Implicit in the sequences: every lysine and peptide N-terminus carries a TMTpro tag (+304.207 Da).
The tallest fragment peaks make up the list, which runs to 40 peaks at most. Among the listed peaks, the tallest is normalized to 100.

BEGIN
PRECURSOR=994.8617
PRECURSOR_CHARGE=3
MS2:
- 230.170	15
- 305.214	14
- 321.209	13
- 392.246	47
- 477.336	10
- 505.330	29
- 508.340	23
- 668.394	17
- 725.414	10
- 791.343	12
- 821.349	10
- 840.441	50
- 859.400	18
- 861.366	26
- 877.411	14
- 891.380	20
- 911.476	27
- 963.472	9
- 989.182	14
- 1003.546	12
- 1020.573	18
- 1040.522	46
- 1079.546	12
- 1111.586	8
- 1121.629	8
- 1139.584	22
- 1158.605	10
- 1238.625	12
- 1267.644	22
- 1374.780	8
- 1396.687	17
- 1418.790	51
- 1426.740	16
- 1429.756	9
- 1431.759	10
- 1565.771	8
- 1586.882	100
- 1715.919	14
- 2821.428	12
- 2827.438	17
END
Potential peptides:
1. SIYGDAEVQEPAPSLTPSRGDGK 0.99
Mods: only the fixed ones | Share of listed intensity explained: 68% | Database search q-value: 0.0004 | Protein: MISP family member 3 (Misp3, A0A087WQ89) | Species: Mus musculus | Precursor neutral mass: 2981.563 Da | Residues whose order the peaks leave open: P11-A12, P13-L15, P17-D21, G22-K23
Matched peaks: 305.214 tag ion | 392.246 b1 | 477.336 a2 | 505.330 b2 | 508.340 y2 | 668.394 b3 | 725.414 b4 | 840.441 b5 | 911.476 b6 | 989.182 p-NH3+++ | 1003.546 y7-NH3 | 1020.573 y7 | 1040.522 b7 | 1121.629 y8 | 1139.584 b8 | 1267.644 b9 | 1396.687 b10 | 1418.790 y11 | 1586.882 y13 | 1715.919 y14

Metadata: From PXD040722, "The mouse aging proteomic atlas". Sample species: Mus musculus. Proteins were digested with trypsin. These spectra were measured on Orbitrap Fusion Lumos.